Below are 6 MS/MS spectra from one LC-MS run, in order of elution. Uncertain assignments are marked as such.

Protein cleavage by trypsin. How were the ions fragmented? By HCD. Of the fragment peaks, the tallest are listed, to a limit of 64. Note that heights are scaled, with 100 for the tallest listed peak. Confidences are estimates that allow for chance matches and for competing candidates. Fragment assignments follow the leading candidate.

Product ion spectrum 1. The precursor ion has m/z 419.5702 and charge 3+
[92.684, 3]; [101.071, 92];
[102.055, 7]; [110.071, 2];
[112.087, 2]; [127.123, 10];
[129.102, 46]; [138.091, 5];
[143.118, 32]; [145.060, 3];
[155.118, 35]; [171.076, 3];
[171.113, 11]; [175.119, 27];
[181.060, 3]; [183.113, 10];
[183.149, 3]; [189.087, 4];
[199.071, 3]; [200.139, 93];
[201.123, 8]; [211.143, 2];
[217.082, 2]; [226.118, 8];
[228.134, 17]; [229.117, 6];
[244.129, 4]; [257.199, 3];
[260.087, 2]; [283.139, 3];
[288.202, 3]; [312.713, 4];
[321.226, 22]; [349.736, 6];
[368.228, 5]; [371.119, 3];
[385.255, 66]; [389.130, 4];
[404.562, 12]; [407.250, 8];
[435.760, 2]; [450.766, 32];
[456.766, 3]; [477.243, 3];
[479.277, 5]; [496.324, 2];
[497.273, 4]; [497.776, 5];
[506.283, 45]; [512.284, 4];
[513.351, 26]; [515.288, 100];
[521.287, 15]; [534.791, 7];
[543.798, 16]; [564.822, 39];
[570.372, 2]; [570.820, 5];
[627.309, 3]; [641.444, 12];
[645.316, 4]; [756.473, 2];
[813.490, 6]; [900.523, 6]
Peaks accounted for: y1 +R = 175.119, y2 +L = 288.202, y3 +P = 385.255, y4 +K = 513.351, y5 +K = 641.444, y5 2+ = 321.226, y6 +D = 756.473, y7 +G = 813.490, y7 2+ = 407.250, y8 +S = 900.523, y8 2+ = 450.766, y9 2+ +E = 515.288, y10 2+ +V = 564.822, b2 +[Carbamidomethyl]-AV = 228.134, y3-NH3 = 368.228, y4-NH3 = 496.324, y5-NH3 2+ = 312.713, y9-H2O 2+ = 506.283, a1 = 101.071, a2 = 200.139, int. SG = 145.060, int. PL-CO = 183.149, int. ES-CO = 189.087, int. ES-H2O = 199.071, int. VE-CO = 201.123, int. PL = 211.143, int. ES = 217.082, int. VE = 229.117, int. DK = 244.129, int. KK = 257.199, int. SGD = 260.087, int. ESGD = 389.130, imm(E) = 102.055, imm(R-NH3) = 112.087
Sequences that fit: {"[Carbamidomethyl]-AVESGDKKPLR": 0.75}
Measured neutral mass: 1255.689 Da

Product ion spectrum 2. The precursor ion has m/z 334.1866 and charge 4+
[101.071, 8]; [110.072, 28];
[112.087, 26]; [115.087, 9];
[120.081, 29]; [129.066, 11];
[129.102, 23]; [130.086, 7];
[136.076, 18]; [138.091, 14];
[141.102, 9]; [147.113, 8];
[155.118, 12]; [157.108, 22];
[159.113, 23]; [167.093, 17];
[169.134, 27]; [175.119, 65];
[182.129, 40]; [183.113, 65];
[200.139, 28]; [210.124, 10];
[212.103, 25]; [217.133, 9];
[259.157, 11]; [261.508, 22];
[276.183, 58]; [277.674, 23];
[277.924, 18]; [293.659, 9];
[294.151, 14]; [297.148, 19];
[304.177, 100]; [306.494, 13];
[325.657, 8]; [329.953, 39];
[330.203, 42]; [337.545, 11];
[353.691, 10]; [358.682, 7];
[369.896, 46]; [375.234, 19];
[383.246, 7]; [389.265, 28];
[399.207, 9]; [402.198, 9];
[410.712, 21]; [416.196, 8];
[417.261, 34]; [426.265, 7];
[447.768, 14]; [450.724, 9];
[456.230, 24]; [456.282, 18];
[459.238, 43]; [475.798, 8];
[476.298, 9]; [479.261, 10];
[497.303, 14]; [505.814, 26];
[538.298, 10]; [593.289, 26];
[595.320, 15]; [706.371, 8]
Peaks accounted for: y1 +R = 175.119, y3 +SH[Carbamidomethyl] = 456.230, y4 +H = 593.289, y4 2+ = 297.148, y5 +L = 706.371, y5 2+ = 353.691, y6 2+ +N = 410.712, y7 2+ +P = 459.238, y7 3+ = 306.494, b2 +RF = 304.177, b3 +L = 417.261, y1-H2O = 157.108, y6-NH3 2+ = 402.198, y7-NH3 2+ = 450.724, a2 = 276.183, a3 = 389.265, imm(H) = 110.072, imm(R-NH3) = 112.087, imm(F) = 120.081
Sequences that fit: {"RFLPNLHSH[Carbamidomethyl]R": 0.55, "RFLPNLH[Carbamidomethyl]SHR": 0.20}
Measured neutral mass: 1332.717 Da

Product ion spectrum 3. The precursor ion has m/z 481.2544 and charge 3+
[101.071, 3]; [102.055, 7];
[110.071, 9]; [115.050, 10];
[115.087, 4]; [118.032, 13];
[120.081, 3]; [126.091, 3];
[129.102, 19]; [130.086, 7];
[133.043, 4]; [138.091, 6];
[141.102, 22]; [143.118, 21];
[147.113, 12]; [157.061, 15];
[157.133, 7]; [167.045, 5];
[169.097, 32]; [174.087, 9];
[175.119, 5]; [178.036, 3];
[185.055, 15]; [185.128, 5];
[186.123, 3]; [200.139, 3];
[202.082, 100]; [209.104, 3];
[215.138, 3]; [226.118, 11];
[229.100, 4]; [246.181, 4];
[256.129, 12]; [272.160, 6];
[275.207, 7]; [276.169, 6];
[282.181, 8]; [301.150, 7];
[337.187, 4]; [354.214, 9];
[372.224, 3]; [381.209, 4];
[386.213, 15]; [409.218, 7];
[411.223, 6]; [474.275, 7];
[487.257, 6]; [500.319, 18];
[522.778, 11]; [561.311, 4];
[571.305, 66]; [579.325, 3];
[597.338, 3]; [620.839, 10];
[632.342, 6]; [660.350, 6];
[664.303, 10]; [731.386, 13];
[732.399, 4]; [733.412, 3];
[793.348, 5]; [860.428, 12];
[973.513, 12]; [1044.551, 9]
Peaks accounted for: y1 +K = 147.113, y2 +V = 246.181, y4 +PM = 474.275, y5 +S = 561.311, y6 +A = 632.342, b2 +TK[Acetyl] = 272.160, b3 +H = 409.218, b5 +AV = 579.325, y1-H2O = 129.102, y1-NH3 = 130.086, imm(E) = 102.055, imm(H) = 110.071, imm(K(ac)-NH3) = 126.091, imm(K(ac)) = 143.118
Sequences that fit: {"TK[Acetyl]HAVTEASPMVK as its M+1 isotope": 0.85}
Theoretical neutral mass: 1439.7443 Da | Measured neutral mass: 1440.741 Da (M+1 peak)

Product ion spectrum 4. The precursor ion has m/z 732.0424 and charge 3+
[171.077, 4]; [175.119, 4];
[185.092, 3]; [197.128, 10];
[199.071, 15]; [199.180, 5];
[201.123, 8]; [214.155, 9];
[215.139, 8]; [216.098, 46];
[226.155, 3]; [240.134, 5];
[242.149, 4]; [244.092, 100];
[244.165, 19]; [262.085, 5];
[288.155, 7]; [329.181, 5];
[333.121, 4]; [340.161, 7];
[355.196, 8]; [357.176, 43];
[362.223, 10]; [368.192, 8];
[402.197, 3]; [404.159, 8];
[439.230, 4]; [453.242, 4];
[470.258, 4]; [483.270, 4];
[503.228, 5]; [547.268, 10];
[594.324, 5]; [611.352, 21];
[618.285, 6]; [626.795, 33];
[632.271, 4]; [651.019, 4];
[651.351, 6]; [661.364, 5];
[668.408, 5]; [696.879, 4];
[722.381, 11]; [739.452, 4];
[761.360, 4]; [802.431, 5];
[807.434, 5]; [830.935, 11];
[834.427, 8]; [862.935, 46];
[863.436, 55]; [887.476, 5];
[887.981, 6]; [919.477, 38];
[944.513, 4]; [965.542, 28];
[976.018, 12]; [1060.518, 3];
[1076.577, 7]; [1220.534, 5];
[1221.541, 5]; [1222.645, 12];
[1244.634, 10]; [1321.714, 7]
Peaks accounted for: y2 +PK = 244.165, y6 = 611.352, y7 +K = 739.452, y9 +PE = 965.542, y9 2+ = 483.270, y11 +EQ = 1222.645, y12 +V = 1321.714, y12 2+ = 661.364, y13 2+ +A = 696.879, y16 2+ +GM[Oxidation]A = 834.427, y17 2+ +G = 862.935, y18 2+ +L = 919.477, y19 2+ +I = 976.018, y19 3+ = 651.019, b2 +[Carbamidomethyl]-GE = 244.092, b3 +I = 357.176, b4 +L = 470.258, y2-H2O = 226.155, y3-NH3 = 355.196, y6-NH3 = 594.324, y10-NH3 = 1076.577, y16-CH4SO 2+ = 802.431, y17-CH4SO 2+ = 830.935, y18-CH4SO 2+ = 887.476, a2 = 216.098, a3 = 329.181, int. PAA = 240.134, int. AAV = 242.149, int. GGM[Oxidation] = 262.085, int. GGM[Oxidation]A = 333.121, int. PAAQ = 368.192, y19 3+ 13C = 651.351, y17 2+ 13C = 863.436, y18-CH4SO 2+ 13C = 887.981
Sequences that fit: {"[Carbamidomethyl]-GEILGGM[Oxidation]AAVEQPEKPAAQPK": 0.45, "GE[Carbamidomethyl]ILGGM[Oxidation]AAVEQPEKPAAQPK": 0.25}
Measured neutral mass: 2193.105 Da

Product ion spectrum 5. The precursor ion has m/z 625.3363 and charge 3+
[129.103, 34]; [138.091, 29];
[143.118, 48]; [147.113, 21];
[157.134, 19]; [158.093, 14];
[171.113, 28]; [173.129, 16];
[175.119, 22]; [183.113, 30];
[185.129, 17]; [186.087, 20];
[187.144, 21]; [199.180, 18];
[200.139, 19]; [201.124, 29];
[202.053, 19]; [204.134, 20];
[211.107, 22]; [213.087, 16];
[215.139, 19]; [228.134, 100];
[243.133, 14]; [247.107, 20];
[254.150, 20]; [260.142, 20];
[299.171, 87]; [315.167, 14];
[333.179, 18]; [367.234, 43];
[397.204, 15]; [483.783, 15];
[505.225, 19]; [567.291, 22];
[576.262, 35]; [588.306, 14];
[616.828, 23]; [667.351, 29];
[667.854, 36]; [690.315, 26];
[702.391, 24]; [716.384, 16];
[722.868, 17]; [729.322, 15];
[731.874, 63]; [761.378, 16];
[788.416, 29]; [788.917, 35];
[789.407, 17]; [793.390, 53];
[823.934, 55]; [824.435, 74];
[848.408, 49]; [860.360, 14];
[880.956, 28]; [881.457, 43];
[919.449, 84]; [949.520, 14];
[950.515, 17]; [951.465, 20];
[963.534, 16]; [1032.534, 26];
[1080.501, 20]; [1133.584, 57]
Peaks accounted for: y1 +K = 147.113, y2 +G = 204.134, y3 +E = 333.179, y5 +GD = 505.225, y6 +A = 576.262, y7 +K[Carbamidomethyl] = 761.378, y8 +S = 848.408, y9 +A = 919.449, y10 +I = 1032.534, y11 +T = 1133.584, y11 2+ = 567.291, y12 2+ +V = 616.828, y13 2+ +T = 667.351, y14 2+ +E = 731.874, y15 2+ +L = 788.416, y16 2+ +A = 823.934, y17 2+ +N = 880.956, b2 +IN = 228.134, b3 +A = 299.171, y1-H2O = 129.103, y3-H2O = 315.167, y14-H2O 2+ = 722.868, b2-NH3 = 211.107, a2 = 200.139, int. AL-CO = 157.134, int. NA-CO = 158.093, int. TV-CO = 173.129, int. TV-H2O = 183.113, int. AL = 185.129, int. NA = 186.087, int. TI-CO = 187.144, int. TV = 201.124, int. TI = 215.139, int. LE = 243.133, y13 2+ 13C = 667.854, y15 2+ 13C = 788.917, y16 2+ 13C = 824.435, y17 2+ 13C = 881.457
Sequences that fit: {"INALETVTIASK[Carbamidomethyl]AGDEGK": 0.90}
Theoretical neutral mass: 1872.9793 Da | Measured neutral mass: 1872.987 Da

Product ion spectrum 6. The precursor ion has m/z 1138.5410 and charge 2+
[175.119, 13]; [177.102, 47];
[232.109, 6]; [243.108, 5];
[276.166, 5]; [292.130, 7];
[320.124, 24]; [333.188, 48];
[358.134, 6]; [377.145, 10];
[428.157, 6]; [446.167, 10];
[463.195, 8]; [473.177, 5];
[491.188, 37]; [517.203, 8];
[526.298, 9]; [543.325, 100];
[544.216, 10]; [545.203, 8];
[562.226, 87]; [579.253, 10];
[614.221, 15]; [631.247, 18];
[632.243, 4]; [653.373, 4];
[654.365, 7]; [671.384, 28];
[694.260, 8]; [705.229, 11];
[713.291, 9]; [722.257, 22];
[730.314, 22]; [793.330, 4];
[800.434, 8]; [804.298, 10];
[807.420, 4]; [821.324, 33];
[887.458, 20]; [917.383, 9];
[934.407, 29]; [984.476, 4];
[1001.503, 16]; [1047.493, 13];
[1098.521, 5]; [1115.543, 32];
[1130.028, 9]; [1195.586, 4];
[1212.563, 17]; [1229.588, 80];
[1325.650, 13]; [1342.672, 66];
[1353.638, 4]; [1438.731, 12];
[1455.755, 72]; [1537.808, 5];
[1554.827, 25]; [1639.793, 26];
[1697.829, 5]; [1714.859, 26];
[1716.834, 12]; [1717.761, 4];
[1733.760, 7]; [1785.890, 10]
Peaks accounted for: y1 +R = 175.119, y2 +T = 276.166, y3 +G = 333.188, y5 +PI = 543.325, y6 +Q = 671.384, y8 +SE = 887.458, y9 +N = 1001.503, y10 +N = 1115.543, y11 +N = 1229.588, y12 +L = 1342.672, y13 +I = 1455.755, y14 +V = 1554.827, y15 +C[Carbamidomethyl] = 1714.859, y16 +A = 1785.890, b2 +FD[Carbamidomethyl] = 320.124, b3 +G = 377.145, b4 +N = 491.188, b5 +A = 562.226, b6 +C[Carbamidomethyl] = 722.257, b7 +V = 821.324, b8 +I = 934.407, b9 +L = 1047.493, b15 = 1733.760, y5-NH3 = 526.298, y6-H2O = 653.373, y9-NH3 = 984.476, y10-NH3 = 1098.521, y11-NH3 = 1212.563, y12-NH3 = 1325.650, y13-NH3 = 1438.731, y14-NH3 = 1537.808, y15-NH3 = 1697.829, b4-H2O = 473.177, b5-H2O = 544.216, b5-NH3 = 545.203, b6-NH3 = 705.229, b7-NH3 = 804.298, b8-NH3 = 917.383, a2 = 292.130, a4 = 463.195, a6 = 694.260, a7 = 793.330, parent-NH3 2+ = 1130.028, int. GNA = 243.108
Sequences that fit: {"FD[Carbamidomethyl]GNAC[Carbamidomethyl]VILNNNSEQPIGTR": 0.55, "[Carbamidomethyl]-FDGNAC[Carbamidomethyl]VILNNNSEQPIGTR": 0.05, "[Carbamidomethyl]-FDGNAC[Carbamidomethyl]VLLNNNSEQPIGTR": 0.05}
Measured neutral mass: 2275.067 Da